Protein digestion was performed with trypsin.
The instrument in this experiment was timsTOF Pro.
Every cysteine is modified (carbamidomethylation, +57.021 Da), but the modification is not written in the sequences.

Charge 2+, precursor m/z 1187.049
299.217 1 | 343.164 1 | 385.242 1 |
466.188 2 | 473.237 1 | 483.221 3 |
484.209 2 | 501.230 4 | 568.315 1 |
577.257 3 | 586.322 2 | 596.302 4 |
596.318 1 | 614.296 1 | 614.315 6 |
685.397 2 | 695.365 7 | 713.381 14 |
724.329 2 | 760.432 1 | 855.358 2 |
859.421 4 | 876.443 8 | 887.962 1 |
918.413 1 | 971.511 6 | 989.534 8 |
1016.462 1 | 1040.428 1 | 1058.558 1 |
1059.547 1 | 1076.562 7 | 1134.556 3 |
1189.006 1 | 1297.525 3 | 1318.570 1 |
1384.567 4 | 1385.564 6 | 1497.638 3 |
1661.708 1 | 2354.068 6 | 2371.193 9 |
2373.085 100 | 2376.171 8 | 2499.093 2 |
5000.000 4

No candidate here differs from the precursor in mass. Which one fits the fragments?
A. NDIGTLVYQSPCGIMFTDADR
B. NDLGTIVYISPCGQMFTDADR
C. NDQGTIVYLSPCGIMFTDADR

Answer B: NDLGTIVYISPCGQMFTDADR.

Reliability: 99%
Peak annotations: 343.164 [b3] | 385.242 [internal LGTI] | 473.237 [a5] | 483.221 [b5-H2O] | 484.209 [b5-NH3] | 501.230 [b5] | 577.257 [y5] | 586.322 [a6] | 596.302 [b6-H2O] | 614.315 [b6] | 695.365 [b7-H2O] | 713.381 [b7] | 724.329 [y6] | 855.358 [y7] | 859.421 [b8-NH3] | 876.443 [b8] | 971.511 [b9-H2O] | 989.534 [b9] | 1040.428 [y9] | 1058.558 [b10-H2O] | 1059.547 [b10-NH3] | 1076.562 [b10] | 1297.525 [y11] | 1384.567 [y12] | 1385.564 [y12 13C] | 1497.638 [y13] | 2373.085 [parent]